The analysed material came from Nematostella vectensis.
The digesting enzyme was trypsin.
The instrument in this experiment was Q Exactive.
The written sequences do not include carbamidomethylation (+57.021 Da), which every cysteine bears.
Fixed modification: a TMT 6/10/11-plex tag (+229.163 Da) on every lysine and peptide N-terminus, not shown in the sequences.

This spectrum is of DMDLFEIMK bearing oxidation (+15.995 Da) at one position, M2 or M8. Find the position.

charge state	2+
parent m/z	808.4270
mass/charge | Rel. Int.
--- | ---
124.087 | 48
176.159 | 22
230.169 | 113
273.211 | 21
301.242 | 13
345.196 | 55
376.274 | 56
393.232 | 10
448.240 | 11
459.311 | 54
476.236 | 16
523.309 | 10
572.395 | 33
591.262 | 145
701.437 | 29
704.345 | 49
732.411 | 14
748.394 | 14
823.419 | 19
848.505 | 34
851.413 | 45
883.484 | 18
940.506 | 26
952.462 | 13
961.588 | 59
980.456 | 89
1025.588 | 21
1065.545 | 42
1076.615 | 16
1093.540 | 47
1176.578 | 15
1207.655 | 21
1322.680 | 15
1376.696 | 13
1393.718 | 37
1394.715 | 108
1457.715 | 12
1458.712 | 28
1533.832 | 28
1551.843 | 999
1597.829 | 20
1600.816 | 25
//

For b3 at 591.262, b4 at 704.345 and b6 at 980.456, M8 gives a match and placement on M2 gives none. The modification lies on M8, hence DMDLFEIM[+15.9949]K.

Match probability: 99%
Peak annotations: 230.169: whole tag; 345.196: b1; 376.274: y1; 448.240: a2; 459.311: y2-CH4SO; 476.236: b2; 523.309: y2; 572.395: y3-CH4SO; 591.262: b3; 701.437: y4-CH4SO; 704.345: b4; 823.419: a5; 848.505: y5-CH4SO; 851.413: b5; 952.462: a6; 961.588: y6-CH4SO; 980.456: b6; 1025.588: y6; 1065.545: a7; 1076.615: y7-CH4SO; 1093.540: b7; 1176.578: b8-CH4SO; 1207.655: y8-CH4SO